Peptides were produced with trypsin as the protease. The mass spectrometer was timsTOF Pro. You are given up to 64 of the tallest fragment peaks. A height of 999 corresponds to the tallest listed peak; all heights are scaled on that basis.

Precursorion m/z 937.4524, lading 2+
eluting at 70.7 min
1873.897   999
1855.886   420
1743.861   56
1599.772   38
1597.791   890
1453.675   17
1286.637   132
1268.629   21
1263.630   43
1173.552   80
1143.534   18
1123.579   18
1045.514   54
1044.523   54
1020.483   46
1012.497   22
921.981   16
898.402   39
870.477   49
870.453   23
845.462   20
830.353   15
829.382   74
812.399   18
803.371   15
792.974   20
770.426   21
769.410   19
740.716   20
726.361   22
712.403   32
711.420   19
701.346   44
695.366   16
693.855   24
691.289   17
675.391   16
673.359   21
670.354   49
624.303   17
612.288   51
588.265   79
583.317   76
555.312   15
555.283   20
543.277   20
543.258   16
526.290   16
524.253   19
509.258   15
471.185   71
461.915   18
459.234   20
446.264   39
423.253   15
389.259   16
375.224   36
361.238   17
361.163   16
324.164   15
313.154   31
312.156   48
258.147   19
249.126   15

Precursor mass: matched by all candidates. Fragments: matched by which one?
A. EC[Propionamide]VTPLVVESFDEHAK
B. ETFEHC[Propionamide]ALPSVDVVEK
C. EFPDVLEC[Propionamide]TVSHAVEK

The answer is C. Match counts for b and y ions: 0 for A, 1 for B and 12 for C.

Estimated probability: 99%
Interpreted peaks: y3 375.22, y4 446.26, y5 583.32, y6 670.35, y7 769.41, y8 870.48, y9 1044.52, y10 1173.55, y11 1286.64, y14 1597.79, b5 588.27, b6 701.35, y2-H2O 258.15, y11-H2O 1268.63, b4-H2O 471.19, a2 249.13, a6 673.36, parent 1873.90, internal-PDV 312.16, internal-VSH 324.16